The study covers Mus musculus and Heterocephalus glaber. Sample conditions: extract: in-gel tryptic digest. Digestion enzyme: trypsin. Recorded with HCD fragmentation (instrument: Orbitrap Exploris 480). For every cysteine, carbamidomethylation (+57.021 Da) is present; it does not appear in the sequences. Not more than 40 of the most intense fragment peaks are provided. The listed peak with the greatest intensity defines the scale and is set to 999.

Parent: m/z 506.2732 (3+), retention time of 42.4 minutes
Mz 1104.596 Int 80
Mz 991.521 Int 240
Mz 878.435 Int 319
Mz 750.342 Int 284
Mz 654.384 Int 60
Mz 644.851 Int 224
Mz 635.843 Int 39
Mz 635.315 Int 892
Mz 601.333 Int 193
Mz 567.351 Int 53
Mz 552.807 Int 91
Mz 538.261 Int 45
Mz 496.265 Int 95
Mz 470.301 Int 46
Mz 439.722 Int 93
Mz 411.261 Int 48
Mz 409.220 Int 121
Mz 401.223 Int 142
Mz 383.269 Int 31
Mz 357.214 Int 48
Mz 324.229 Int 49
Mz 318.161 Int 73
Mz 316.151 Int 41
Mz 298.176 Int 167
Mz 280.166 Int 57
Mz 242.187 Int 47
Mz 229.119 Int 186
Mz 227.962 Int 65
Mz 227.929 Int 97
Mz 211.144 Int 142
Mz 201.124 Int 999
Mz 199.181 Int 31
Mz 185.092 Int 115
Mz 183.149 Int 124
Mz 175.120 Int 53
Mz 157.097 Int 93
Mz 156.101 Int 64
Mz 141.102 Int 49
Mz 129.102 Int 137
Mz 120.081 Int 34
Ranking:
1. DISPLLKDPESFR [0.99]
Modified residues: none
Molecular formula: C68H109N17O22
Mass error: +2.9 ppm
Bond coverage: 10 of 12
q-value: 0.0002
Precursor neutral mass: 1515.798 Da
What each peak is:
- imm F, 120.081
- internal-SP-CO, 157.097
- y1, 175.120
- internal-PL-CO, 183.149
- internal-SP, 185.092
- a2, 201.124
- internal-PL, 211.144
- b2, 229.119
- internal-LK, 242.187
- internal-ISP-H2O, 280.166
- internal-ISP, 298.176
- b3, 316.151
- y5++, 318.161
- internal-PLL, 324.229
- internal-LKD, 357.214
- y10+++, 401.223
- y3, 409.220
- internal-ISPL, 411.261
- y7++, 439.722
- internal-LLKD, 470.301
- y8++, 496.265
- y4, 538.261
- y9++, 552.807
- internal-PLLKD, 567.351
- y10++, 601.333
- y5, 635.315
- y11-H2O++, 635.843
- y11++, 644.851
- y6, 750.342
- y7, 878.435
- y8, 991.521
- y9, 1104.596